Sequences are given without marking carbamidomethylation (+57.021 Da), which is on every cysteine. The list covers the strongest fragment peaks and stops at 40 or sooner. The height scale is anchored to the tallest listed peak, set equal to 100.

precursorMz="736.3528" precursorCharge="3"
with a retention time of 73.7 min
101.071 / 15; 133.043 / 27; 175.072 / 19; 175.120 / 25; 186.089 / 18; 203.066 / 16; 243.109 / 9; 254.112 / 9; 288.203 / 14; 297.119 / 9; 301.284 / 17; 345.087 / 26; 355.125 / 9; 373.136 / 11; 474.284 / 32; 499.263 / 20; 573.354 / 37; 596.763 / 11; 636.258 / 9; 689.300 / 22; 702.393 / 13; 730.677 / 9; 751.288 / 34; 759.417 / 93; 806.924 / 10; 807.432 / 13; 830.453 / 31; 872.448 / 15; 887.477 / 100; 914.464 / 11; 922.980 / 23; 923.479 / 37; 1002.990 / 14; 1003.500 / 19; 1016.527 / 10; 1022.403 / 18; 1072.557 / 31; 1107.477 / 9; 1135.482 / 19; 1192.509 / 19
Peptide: DSCTMRPSSLGQGAGEVWLR
Confidence: confident, 99%
Calculated monoisotopic mass: 2206.0259 Da
Cleavages seen: 16 of 19
Protein: Fibroblast growth factor-binding protein 2 (FGFBP2, Q9BYJ0)
Protein's organism: Homo sapiens
Precursor neutral mass: 2206.037 Da
Ion assignments: {"Q immonium": 101.071, "C(cam) immonium": 133.043, "a2": 175.072, "y1": 175.120, "int GQ": 186.089, "b2": 203.066, "int GQG": 243.109, "y2": 288.203, "b3-H2O": 345.087, "y3": 474.284, "y9-H2O(2+)": 499.263, "y4": 573.354, "b11(2+)": 596.763, "b13(2+)": 689.300, "y5": 702.393, "p-NH3(3+)": 730.677, "b6": 751.288, "y6": 759.417, "y15(2+)": 806.924, "y15(2+) iso1": 807.432, "y7": 830.453, "y16(2+)": 872.448, "y8": 887.477, "y17-NH3(2+)": 914.464, "y17(2+)": 922.980, "y17(2+) iso1": 923.479, "y18(2+)": 1002.990, "b9": 1022.403, "y10": 1072.557, "b10": 1135.482, "b11": 1192.509}

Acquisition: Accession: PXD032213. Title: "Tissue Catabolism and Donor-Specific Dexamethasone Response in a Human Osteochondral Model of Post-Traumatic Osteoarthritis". Organism: Homo sapiens. Sample conditions: material: articular cartilage; clinical group: normal (Collins grade 0-1); treatment: no treatment; time: 21 days culture; medium: low-glucose phenol red-free DMEM. Protease for the digest: trypsin. Acquisition: HCD on Q Exactive HF-X.